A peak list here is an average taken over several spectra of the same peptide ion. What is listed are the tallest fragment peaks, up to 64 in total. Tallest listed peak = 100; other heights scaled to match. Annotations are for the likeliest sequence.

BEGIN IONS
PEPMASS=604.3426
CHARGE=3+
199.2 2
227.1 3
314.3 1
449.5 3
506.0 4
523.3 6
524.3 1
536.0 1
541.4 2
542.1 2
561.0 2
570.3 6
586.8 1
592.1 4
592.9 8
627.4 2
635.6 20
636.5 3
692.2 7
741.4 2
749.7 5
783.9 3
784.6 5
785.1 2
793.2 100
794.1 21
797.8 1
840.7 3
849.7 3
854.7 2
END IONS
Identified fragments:
506.0: y8++
541.4: y9++
592.1: y10++
635.6: y11++
692.2: y12++
749.7: y13++
793.2: y14++
849.7: y15++
227.1: b2
542.1: b5
592.9: b11++
783.9: y14-H2O++
Putative peptide: LLSDISTALRNPNIQR (99%)
PTMs: none; Calculated monoisotopic mass: 1810.0061 Da; Explained intensity: 71%; Backbone bonds with an ion: 9 of 15

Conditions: The sample derives from Rattus norvegicus. Acquired with CID fragmentation. MS2 resolution: low (0.5 m/z tolerance).